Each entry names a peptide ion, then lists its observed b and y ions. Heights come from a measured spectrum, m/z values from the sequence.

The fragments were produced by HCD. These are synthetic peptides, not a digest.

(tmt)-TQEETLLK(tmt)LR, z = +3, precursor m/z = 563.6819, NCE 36
175.119	0.930 y1
288.203	0.100 y2
323.234	0.020 y3++
331.218	0.290 b1
379.776	0.130 y4++
436.318	0.100 y5++
459.276	0.230 b2
486.842	0.680 y6++
551.363	0.420 y7++
588.319	0.430 b3
615.885	0.080 y8++
645.461	0.100 y3
679.914	0.330 y9++
701.421	0.750 b8++
717.362	0.620 b4
757.963	1.000 b9++
818.409	0.470 b5
871.629	0.070 y5
931.493	0.310 b6
972.677	0.060 y6
1044.578	0.130 b7
1101.719	0.060 y7
1230.762	0.100 y8

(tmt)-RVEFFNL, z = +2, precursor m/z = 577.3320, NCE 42
132.102	0.305 y1
246.145	0.305 y2
381.229	0.861 b4++
386.271	0.472 b1
454.763	0.889 b5++
485.340	0.111 b2
511.785	0.555 b6++
614.382	1.000 b3
761.451	0.583 b4
908.519	0.278 b5
1022.562	0.083 b6

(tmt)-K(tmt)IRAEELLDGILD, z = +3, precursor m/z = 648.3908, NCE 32
134.045	0.010 y1
247.129	0.200 y2
593.371	0.040 b6++
649.913	0.050 b7++
706.456	0.050 b8++
763.969	0.190 b9++
792.480	1.000 b10++
849.022	0.380 b11++

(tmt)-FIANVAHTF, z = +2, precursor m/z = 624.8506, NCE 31
166.086	0.020 y1
267.134	0.040 y2
377.239	0.050 b1
404.193	0.100 y3
475.230	0.020 y4
490.323	0.070 b2
491.787	0.230 b7++
542.311	0.260 b8++
561.360	0.070 b3
675.403	0.390 b4
774.471	0.410 b5
845.508	1.000 b6
982.567	0.020 b7

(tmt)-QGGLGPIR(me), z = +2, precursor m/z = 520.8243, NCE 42
189.135	1.000 y1
302.219	0.060 y2
358.229	0.180 b1
399.271	0.040 y3
415.250	0.090 b2
456.293	0.090 y4
472.272	0.350 b3
569.377	0.040 y5
585.356	0.230 b4
626.398	0.050 y6
642.377	1.000 b5
683.420	0.290 y7
739.430	0.050 b6
852.514	0.100 b7

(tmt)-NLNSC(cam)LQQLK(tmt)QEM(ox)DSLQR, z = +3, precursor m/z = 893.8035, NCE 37
175.119	0.415 y1
303.178	0.049 y2
344.213	0.415 b1
416.262	0.073 y3
457.297	0.195 b2
503.294	1.000 y4
571.340	0.195 b3
618.321	0.098 y5
658.372	0.195 b4
818.403	0.244 b5
829.477	0.268 b10++
893.506	0.756 b11++
931.487	0.146 b6
958.027	0.122 b12++
1059.545	0.122 b7
1089.058	0.049 b14++
1187.604	0.122 b8
1300.688	0.049 b9

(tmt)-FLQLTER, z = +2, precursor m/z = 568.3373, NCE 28
175.119	1.000 y1
304.162	0.050 y2
377.239	0.270 b1
405.209	0.030 y3
490.323	0.140 b2
518.293	0.050 y4
618.381	0.210 b3
646.352	0.070 y5
731.465	0.160 b4
759.436	0.140 y6
832.513	0.130 b5
961.556	0.300 b6

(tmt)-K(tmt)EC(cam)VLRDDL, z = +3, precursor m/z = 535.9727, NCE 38
132.102	0.242 y1
247.129	0.091 y2
294.218	0.212 b1++
358.739	0.455 b2++
438.754	0.575 b3++
488.289	1.000 b4++
518.257	0.091 y4
544.831	0.757 b5++
587.428	0.091 b1
631.341	0.151 y5
680.395	0.061 b7++
730.409	0.273 y6
890.440	0.212 y7
1019.483	0.151 y8

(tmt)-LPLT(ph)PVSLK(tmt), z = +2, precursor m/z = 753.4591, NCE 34
343.254	1.000 b1
376.276	0.190 y1
386.760	0.030 y5++
440.307	0.040 b2
489.360	0.080 y2
553.391	0.090 b3
576.392	0.180 y3
582.336	0.090 y8++
675.460	0.030 y4
772.513	0.680 y5
1163.664	0.060 y8

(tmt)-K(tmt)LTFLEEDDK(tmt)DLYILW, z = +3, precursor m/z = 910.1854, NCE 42
205.097	0.524 y1
294.218	0.238 b1++
318.181	0.214 y2
350.760	0.191 b2++
401.284	0.738 b3++
474.818	0.595 b4++
531.360	0.381 b5++
587.428	0.405 b1
595.881	0.476 b6++
660.402	0.167 b7++
700.512	0.143 b2
717.916	0.262 b8++
775.429	0.214 b9++
801.560	0.119 b3
948.628	0.167 b4
954.058	0.095 b10++
1011.572	1.000 b11++
1061.712	0.119 b5
1068.114	0.167 b12++
1149.646	0.095 b13++
1190.755	0.095 b6
1434.824	0.071 b8
1549.851	0.095 b9

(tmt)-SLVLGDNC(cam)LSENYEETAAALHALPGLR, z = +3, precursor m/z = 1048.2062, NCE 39
175.119	0.270 y1
317.202	0.190 b1
382.232	0.140 y7++
430.286	0.490 b2
442.277	0.620 y4
529.355	1.000 b3
555.361	0.210 y5
626.398	0.390 y6
642.439	0.640 b4
699.460	0.190 b5
763.457	0.330 y7
814.487	0.530 b6
876.541	0.170 y8
928.530	0.370 b7
947.578	0.220 y9
1018.616	0.250 y10
1088.561	0.300 b8
1190.700	0.210 y12
1201.645	0.180 b9
1288.677	0.090 b10
1319.743	0.160 y13
1399.697	0.040 b24++
1417.719	0.040 b11
1448.786	0.150 y14
1531.762	0.050 b12
1611.849	0.080 y15
1725.892	0.040 y16
1941.966	0.030 y18

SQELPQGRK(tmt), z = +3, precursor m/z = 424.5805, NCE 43
216.098	0.400 b2
295.203	0.070 y3++
345.140	0.050 b3
359.232	0.120 y4++
376.276	0.280 y1
407.758	1.000 y5++
464.301	0.330 y6++
528.822	0.290 y7++
589.398	0.030 y3
717.457	0.020 y4
814.510	0.070 y5

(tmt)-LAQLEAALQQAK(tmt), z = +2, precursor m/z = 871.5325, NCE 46
343.254	1.000 b1
376.276	0.430 y1
414.291	0.840 b2
447.313	0.320 y2
542.350	0.960 b3
575.371	0.160 y3
655.434	0.310 b4
703.430	0.090 y4
784.477	0.490 b5
816.514	0.060 y5
855.514	0.330 b6
887.551	0.040 y6
926.551	0.200 b7
958.588	0.030 y7
1039.635	0.040 b8
1087.631	0.010 y8
1167.693	0.020 b9

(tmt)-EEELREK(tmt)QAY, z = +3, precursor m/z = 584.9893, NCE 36
182.081	0.170 y1
253.118	0.040 y2
359.213	0.160 b1
443.745	0.040 b5++
488.255	0.330 b2
508.267	0.030 b6++
568.835	1.000 y7++
617.298	0.950 b3
633.356	0.110 y8++
686.895	0.050 b7++
697.878	0.230 y9++
730.382	0.200 b4
738.435	0.140 y4
867.477	0.150 y5
1015.526	0.070 b6